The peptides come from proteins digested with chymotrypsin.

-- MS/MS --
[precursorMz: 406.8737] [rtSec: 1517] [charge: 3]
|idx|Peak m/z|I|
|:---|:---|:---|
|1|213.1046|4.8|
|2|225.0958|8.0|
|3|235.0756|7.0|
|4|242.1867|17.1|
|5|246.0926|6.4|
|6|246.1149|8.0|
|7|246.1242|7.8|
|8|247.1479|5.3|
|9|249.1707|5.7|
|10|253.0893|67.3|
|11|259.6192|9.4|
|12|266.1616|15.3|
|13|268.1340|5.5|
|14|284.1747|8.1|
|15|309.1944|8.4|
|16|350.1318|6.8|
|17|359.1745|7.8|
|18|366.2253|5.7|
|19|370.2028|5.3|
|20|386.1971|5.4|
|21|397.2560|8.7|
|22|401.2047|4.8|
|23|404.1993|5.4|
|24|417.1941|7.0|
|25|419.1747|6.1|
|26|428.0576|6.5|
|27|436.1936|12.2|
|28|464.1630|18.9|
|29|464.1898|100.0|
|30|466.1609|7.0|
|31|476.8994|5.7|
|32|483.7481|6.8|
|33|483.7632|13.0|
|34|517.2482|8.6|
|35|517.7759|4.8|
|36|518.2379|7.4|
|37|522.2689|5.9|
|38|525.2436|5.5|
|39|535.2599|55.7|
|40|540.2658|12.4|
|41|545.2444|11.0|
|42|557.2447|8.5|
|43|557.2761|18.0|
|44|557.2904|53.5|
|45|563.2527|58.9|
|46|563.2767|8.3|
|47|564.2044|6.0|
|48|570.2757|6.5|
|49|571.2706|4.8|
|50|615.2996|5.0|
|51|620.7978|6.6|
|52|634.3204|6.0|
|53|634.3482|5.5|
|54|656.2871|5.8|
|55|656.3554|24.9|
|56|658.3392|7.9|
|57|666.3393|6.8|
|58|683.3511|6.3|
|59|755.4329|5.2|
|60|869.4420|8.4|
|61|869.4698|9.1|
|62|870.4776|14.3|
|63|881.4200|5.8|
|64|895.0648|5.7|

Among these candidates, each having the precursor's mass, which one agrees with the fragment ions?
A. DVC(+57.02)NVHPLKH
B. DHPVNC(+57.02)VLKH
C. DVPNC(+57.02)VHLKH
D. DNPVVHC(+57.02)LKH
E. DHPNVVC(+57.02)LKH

E (DHPNVVC(+57.02)LKH). b and y ions matched in the spectrum: 2 for A, 7 for B, 2 for C, 3 for D and 10 for E.

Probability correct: 0.99
Peak annotations: 284.1747 [y2]; 397.2560 [y3]; 557.2904 [y4]; 656.3554 [y5]; 755.4329 [y6]; 869.4698 [y7]; 483.7632 [y8²⁺]; 253.0893 [b2]; 464.1898 [b4]; 563.2527 [b5]; 266.1616 [y2-H2O]; 540.2658 [y4-NH3]; 545.2444 [b5-H2O]; 225.0958 [a2]; 436.1936 [a4]; 535.2599 [a5]; 401.2047 [prec-NH3³⁺]; 242.1867 [internal-LK]; 359.1745 [internal-VVC(+57.02)]; 570.2757 [internal-PNVVC(+57.02)]; 683.3511 [internal-PNVVC(+57.02)L]